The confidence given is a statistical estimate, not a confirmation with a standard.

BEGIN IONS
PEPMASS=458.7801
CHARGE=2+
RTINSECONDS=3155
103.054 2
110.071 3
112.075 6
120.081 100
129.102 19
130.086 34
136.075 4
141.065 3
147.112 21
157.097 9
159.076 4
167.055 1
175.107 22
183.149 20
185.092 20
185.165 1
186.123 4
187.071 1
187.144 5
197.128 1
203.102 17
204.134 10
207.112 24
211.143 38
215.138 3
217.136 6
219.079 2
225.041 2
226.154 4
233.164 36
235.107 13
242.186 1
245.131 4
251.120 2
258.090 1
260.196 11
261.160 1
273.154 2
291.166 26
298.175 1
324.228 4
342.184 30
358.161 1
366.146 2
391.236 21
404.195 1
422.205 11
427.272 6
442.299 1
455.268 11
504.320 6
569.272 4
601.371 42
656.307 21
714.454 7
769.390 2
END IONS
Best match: TTIPIMLK
Reliability: secure
Modified residues: none | Molecular formula: C42H77N9O11S | Intensity explained: 41% | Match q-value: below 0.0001 | Neutral mass: 915.546 Da | Order not shown by the fragments: none
Labelled peaks:
m/z 129.102: y1-H2O
m/z 130.086: y1-NH3
m/z 147.112: y1
m/z 175.107: a2
m/z 185.092: b2-H2O
m/z 203.102: b2
m/z 242.186: y2-H2O
m/z 260.196: y2
m/z 298.175: b3-H2O
m/z 324.228: internal IPI
m/z 342.184: internal PIM
m/z 391.236: y3
m/z 455.268: internal IPIM
m/z 504.320: y4
m/z 601.371: y5
m/z 714.454: y6
Probable co-eluting peptide: FISFMSGK (2+), giving y2 204.134, b2 261.160, y3 291.166, y4 422.205, y5 569.272, y6 656.307, y7 769.390

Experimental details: Sample details: material: cell pellet. The digest was prepared with trypsin. The spectra were recorded on Q Exactive.